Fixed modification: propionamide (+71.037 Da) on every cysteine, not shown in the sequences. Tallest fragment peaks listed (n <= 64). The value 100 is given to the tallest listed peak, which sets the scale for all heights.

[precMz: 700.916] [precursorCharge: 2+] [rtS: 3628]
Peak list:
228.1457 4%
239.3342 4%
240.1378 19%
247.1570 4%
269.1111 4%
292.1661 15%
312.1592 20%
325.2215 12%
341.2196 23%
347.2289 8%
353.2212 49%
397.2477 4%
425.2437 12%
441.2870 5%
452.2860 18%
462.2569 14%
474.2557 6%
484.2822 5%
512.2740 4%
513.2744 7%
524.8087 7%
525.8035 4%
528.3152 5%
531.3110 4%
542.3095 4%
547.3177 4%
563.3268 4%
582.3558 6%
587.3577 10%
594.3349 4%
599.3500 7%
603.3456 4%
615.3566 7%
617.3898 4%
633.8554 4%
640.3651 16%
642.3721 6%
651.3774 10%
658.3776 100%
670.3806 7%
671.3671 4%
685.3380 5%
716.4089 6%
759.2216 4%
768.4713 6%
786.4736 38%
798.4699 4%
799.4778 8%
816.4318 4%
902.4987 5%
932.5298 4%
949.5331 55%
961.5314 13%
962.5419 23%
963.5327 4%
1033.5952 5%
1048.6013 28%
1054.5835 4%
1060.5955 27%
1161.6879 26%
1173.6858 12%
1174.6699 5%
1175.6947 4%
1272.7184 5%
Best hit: VQIQN(deam)KKVDISK (tentative); alternatively VQIQ(deam)NKKVDISK (doubtful)
Ions assigned for the first candidate:
341.2196 b3
347.2289 y3
462.2569 y4
642.3721 y11-H2O++
651.3774 y11++
932.5298 y8
1054.5835 b9
1060.5955 y9
1173.6858 y10

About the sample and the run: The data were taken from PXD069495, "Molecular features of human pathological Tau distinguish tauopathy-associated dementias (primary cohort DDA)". In terms of species, the sample is from Homo sapiens. Recorded for this sample: material: cerebral cortex; clinical group: Alzheimer disease; extract: sarkosyl-insoluble fraction. Cleavage enzyme: trypsin. The instrument in this experiment was timsTOF Pro.